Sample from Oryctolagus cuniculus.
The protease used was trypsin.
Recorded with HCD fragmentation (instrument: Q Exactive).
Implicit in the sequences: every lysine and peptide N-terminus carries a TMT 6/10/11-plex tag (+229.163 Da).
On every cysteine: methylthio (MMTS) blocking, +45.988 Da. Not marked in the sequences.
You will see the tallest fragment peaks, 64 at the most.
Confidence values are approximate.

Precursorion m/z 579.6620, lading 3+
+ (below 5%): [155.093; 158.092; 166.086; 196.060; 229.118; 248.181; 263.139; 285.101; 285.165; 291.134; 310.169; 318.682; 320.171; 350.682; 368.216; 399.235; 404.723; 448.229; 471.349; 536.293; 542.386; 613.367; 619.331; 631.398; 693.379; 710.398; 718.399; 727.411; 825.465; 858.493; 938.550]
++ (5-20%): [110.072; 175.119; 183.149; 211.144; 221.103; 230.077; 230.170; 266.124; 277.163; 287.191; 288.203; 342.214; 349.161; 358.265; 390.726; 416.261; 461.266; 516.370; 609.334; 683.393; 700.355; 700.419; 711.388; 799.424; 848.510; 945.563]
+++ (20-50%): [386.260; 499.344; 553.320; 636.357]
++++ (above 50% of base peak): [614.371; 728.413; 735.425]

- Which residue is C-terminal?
  It is arginine (R).

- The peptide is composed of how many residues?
  13 amino acid residues.

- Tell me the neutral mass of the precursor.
  1735.964 Da, obtained as 3 × (m/z − 1.00728).

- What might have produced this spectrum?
  GVIDNPLVM(+15.99)HQLR
Certainty: 99%

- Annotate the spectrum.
    110.072 Imm-H
  158.092 y1-NH3
  175.119 y1
  183.149 internal PL-CO
  211.144 internal PL
  229.118 internal ID
  230.077 internal DN
  230.170 tag ion
  266.124 internal HQ
  277.163 y4++
  285.101 internal M(+15.99)H
  287.191 b1
  288.203 y2
  318.682 y5-CH4SO++
  350.682 y5++
  358.265 a2
  386.260 b2
  399.235 y3-NH3
  416.261 y3
  471.349 a3
  499.344 b3
  536.293 y4-NH3
  553.320 y4
  614.371 b4
  636.357 y5-CH4SO
  700.355 y5
  700.419 a5
  710.398 b5-H2O
  711.388 b5-NH3
  728.413 b5
  735.425 y6-CH4SO
  799.424 y6
  825.465 b6
  848.510 y7-CH4SO
  938.550 b7
  945.563 y8-CH4SO

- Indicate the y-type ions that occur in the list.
  y1, y2, y3, y4, y5 and y6.